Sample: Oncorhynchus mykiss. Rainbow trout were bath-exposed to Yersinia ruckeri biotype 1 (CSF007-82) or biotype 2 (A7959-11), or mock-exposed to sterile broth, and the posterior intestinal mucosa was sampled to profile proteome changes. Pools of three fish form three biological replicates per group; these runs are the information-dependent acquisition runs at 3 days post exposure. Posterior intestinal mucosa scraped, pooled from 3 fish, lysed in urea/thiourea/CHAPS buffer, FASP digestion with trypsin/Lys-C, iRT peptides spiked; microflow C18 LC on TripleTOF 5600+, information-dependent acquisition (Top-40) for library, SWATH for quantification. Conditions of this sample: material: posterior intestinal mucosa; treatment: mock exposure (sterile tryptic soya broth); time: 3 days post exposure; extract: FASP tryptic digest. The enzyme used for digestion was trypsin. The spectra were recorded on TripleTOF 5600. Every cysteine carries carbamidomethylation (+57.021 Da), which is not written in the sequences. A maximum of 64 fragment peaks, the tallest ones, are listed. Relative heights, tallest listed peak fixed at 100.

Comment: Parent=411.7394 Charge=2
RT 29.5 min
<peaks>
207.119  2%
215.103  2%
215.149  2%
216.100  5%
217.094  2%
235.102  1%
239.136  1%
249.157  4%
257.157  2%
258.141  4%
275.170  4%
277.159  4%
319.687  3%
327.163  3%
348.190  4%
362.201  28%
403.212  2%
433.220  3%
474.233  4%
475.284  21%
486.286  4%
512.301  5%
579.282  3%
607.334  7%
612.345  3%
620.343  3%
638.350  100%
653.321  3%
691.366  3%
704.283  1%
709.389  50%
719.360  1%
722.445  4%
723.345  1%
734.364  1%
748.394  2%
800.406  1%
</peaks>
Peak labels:
- 275.17: y2 +QK
- 362.20: y3 +S
- 475.28: y4 +I
- 638.35: y5 +Y
- 709.39: y6 +A
- 348.19: b3 +LAY
- 257.16: y2-H2O
- 258.14: y2-NH3
Proposed sequence: LAYISQK, 99%
Modifications: none
Error: -0.6 ppm
Bonds covered: 5 of 6
Order not shown by the fragments: Q6-K7